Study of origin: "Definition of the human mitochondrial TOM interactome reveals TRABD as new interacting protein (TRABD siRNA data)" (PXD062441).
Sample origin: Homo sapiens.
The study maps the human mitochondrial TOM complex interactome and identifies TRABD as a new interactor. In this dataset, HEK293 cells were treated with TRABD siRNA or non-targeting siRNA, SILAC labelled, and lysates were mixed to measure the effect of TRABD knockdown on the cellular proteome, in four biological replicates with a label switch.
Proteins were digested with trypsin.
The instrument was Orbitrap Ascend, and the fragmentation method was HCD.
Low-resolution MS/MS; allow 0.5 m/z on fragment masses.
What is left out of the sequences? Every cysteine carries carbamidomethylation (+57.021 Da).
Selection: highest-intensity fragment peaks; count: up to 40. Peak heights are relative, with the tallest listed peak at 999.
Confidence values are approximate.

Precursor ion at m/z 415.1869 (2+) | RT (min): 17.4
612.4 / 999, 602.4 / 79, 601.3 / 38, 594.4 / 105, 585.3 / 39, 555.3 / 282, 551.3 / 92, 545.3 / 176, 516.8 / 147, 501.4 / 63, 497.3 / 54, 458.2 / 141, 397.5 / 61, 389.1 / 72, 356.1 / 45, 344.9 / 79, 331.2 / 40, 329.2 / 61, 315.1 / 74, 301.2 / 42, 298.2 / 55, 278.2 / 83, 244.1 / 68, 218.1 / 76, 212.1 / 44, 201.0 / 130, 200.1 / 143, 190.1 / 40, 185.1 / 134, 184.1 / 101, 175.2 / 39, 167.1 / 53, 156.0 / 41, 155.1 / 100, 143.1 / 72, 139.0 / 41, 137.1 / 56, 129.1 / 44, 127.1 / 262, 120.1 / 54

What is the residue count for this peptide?
It has 7 residues.

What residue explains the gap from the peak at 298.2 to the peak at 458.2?
The interval measures 160.0 and matches cysteine (C) with carbamidomethylation, residue mass 160.0.

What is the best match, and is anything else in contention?
  GCGPCLR(+10.01) | almost certain, 99%

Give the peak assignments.
185.1 y1, 298.2 y2, 458.2 y3, 555.3 y4, 278.2 y4++, 612.4 y5, 218.1 b2, 167.1 y1-H2O, 594.4 y5-H2O, 200.1 b2-H2O, 190.1 a2